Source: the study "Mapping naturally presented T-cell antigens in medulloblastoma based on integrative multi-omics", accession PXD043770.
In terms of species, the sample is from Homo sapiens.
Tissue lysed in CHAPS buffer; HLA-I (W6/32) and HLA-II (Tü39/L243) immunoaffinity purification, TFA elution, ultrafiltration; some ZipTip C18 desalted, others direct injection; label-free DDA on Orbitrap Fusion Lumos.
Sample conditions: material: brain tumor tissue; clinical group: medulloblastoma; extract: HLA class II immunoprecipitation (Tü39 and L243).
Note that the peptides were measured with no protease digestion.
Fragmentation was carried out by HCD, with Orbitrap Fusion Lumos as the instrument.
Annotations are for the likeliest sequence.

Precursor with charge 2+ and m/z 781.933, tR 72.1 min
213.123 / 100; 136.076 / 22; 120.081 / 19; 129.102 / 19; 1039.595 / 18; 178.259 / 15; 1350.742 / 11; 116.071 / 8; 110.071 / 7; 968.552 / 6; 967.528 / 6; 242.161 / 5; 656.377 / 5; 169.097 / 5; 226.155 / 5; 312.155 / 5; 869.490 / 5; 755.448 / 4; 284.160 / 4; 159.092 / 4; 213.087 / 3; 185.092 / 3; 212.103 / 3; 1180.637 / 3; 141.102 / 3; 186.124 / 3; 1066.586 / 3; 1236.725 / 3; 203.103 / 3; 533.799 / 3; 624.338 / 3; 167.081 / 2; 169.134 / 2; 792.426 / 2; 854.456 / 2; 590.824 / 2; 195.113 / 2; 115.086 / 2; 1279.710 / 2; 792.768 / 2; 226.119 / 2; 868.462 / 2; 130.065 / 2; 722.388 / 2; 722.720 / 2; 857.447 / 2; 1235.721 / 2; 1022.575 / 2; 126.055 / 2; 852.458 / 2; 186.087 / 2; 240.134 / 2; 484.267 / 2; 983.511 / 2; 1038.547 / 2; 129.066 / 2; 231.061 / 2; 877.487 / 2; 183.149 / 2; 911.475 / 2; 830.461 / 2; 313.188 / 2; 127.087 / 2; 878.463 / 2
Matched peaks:
* 116.071 = y1 +P
* 213.123 = y2 +P
* 284.160 = y3 +A
* 213.087 = b2 +DP
* 312.155 = b3 +V
* 624.338 = b6 +PKS
* 868.462 = b8 +PF
* 967.528 = b9 +V
* 484.267 = b9++
* 1066.586 = b10 +V
* 533.799 = b10++
* 1180.637 = b11 +N
* 590.824 = b11++
* 1279.710 = b12 +V
* 1350.742 = b13 +A
* 195.113 = y2-H2O
* 185.092 = a2
* 141.102 = int AP-CO
* 169.097 = int AP
* 226.155 = int PK
* 313.188 = int PKS
* 656.377 = int PKSPFV
* 120.081 = Imm-F
First choice: DPVPKSPFVVNVAPP, 99%
Formula: C74H115N17O20
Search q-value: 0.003
From protein: Filamin-C (FLNC, Q14315)
Taxon: Homo sapiens
Order not fixed by the main ion series: D1-P2, P4-S6, P7-F8